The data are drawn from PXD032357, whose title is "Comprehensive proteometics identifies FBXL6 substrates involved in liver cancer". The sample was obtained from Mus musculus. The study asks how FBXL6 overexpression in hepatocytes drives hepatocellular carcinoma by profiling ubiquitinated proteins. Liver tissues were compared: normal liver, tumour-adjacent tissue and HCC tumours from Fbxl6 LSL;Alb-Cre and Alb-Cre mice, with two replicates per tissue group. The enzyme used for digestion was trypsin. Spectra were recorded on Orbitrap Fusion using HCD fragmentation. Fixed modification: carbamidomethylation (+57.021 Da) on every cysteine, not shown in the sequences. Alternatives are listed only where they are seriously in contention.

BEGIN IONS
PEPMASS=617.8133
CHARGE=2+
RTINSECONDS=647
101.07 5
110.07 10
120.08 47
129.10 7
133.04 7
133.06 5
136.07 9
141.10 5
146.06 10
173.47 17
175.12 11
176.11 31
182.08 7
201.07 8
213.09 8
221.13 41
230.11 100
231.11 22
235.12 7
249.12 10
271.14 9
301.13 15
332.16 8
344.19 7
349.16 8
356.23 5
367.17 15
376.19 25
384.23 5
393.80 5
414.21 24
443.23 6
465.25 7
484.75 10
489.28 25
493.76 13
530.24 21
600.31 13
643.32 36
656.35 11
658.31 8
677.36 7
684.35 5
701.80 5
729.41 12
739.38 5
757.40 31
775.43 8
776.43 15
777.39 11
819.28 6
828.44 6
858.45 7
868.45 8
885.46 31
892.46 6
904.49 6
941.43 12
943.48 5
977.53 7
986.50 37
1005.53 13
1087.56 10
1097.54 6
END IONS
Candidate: FTTK[GG]IYHPN
Match probability: 99%
Calculated mass: 1233.6142 Da; Mass error: -1.8 ppm; Bond coverage: 8 of 8; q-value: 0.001; Cleavage: one end was not made by the enzyme; Residues the ladder does not order: none
Marked peaks:
110.07,imm(H)
120.08,imm(F)
133.06,y_1
136.07,imm(Y)
213.09,y_2-NH3
221.13,a_2
230.11,y_2
231.11,b_2-H2O
235.12,internal HP
249.12,b_2
301.13,internal YH
332.16,b_3-H2O
344.19,b_5-H2O^2
349.16,y_3-H2O
356.23,internal K[GG]I
367.17,y_3
414.21,internal IYH
443.23,y_6^2
484.75,y_7-H2O^2
493.76,y_7^2
530.24,y_4
643.32,y_5
656.35,internal K[GG]IYH
868.45,b_6
885.46,y_6
986.50,y_7
1005.53,b_7
1087.56,y_8